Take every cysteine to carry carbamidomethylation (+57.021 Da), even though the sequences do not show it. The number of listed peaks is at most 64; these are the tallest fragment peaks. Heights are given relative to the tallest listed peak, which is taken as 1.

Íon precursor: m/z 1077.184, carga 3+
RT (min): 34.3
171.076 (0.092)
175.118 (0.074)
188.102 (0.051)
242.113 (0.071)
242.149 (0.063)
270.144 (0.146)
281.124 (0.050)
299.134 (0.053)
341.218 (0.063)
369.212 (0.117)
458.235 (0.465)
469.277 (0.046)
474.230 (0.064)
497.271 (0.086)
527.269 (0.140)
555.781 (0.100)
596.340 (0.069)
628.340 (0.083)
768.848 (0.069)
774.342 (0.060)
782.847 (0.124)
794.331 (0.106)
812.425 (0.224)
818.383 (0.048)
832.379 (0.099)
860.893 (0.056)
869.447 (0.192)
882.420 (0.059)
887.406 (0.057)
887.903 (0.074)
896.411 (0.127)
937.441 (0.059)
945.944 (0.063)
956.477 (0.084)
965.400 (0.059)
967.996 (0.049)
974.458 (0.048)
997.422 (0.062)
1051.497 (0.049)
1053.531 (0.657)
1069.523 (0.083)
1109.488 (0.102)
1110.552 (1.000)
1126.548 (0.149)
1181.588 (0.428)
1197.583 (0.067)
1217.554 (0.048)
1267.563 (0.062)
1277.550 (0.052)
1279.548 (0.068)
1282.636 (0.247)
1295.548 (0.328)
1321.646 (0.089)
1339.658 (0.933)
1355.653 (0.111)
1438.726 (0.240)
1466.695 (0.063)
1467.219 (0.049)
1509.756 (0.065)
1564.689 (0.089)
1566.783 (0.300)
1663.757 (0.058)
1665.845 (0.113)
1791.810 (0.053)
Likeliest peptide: GPSGP[+15.9949]P[+15.9949]GP[+15.9949]DGNKGEP[+15.9949]GVVGAVGTAGPSGPSGLPGER (35%)
Annotated peaks:
* 171.076 = GP[+15.9949] internal
* 175.118 = y1
* 242.113 = b3
* 270.144 = P[+15.9949]GV internal
* 281.124 = b4-H2O
* 299.134 = b4
* 369.212 = P[+15.9949]GVV internal
* 458.235 = y4
* 497.271 = P[+15.9949]GVVGA internal
* 527.269 = y11^2
* 555.781 = y12^2
* 628.340 = y6
* 782.847 = b17^2
* 812.425 = y8
* 832.379 = b18^2
* 860.893 = b19^2
* 869.447 = y9
* 887.406 = b20-H2O^2
* 887.903 = b20-NH3^2
* 896.411 = b20^2
* 945.944 = b21^2
* 956.477 = y10
* 967.996 = y22^2
* 974.458 = b22^2
* 1051.497 = b24-H2O^2
* 1053.531 = y11
* 1109.488 = b12
* 1110.552 = y12
* 1181.588 = y13
* 1282.636 = y14
* 1295.548 = b14
* 1321.646 = y15-H2O
* 1339.658 = y15
* 1438.726 = y16
* 1509.756 = y17
* 1564.689 = b17
* 1566.783 = y18
* 1663.757 = b18
* 1665.845 = y19
* 1791.810 = b20

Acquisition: The analysed material came from Homo sapiens. The study characterizes the extracellular matrix of primary liver cancers (hepatocellular carcinoma and cholangiocarcinoma) by decellularizing tumor and adjacent liver tissue and profiling the matrix proteome, alongside mechanical testing. Tumor and adjacent non-tumor matrix scaffolds from patients were analyzed by label-free proteomics, some with repeat injections. The enzyme used for digestion was trypsin. Acquisition: HCD on Orbitrap Fusion Lumos.